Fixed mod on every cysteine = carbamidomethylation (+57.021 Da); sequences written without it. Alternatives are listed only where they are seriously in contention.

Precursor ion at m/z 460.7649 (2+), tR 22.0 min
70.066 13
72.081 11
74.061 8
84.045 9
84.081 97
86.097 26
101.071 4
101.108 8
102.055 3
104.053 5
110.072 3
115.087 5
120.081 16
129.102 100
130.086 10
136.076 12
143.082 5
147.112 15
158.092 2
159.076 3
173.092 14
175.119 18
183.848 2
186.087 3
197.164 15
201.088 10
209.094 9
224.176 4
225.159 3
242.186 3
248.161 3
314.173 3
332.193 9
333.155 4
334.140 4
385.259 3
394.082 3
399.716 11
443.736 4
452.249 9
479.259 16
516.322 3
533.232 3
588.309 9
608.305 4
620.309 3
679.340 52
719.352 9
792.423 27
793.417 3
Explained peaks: 84.045 -> imm(E-H2O); 84.081 -> imm(K-NH3); 86.097 -> imm(L/I); 101.071 -> imm(Q); 101.108 -> a1; 102.055 -> imm(E); 120.081 -> imm(F); 129.102 -> y1-H2O; 130.086 -> y1-NH3; 147.112 -> y1; 224.176 -> b2-H2O; 225.159 -> b2-NH3; 242.186 -> b2; 314.173 -> internal IAE; 332.193 -> y3; 333.155 -> internal FGQ; 334.140 -> internal EFG; 452.249 -> prec-NH3++; 479.259 -> y4; 608.305 -> y5; 679.340 -> y6; 792.423 -> y7
Proposed peptides:
- KIAEFGQK	secure
Modified residues: none
Chemical formula: C42H69N11O12
Backbone bonds with an ion: 6 of 7
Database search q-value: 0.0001
Neutral mass: 919.515 Da

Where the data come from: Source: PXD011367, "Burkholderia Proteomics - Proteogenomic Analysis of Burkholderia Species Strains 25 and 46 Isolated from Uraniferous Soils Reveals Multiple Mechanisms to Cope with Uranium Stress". Source organism: Burkholderia sp. H5.7(2011). Conditions of this sample: strain: SRS-46; genome: SAMN08567954; material: cells; treatment: uranyl nitrate; dose: 1000 µM uranium; time: 1 day; medium: 4 M medium with 0.04% yeast extract. The protein sample was treated with trypsin for digestion. Spectra were acquired on Q Exactive.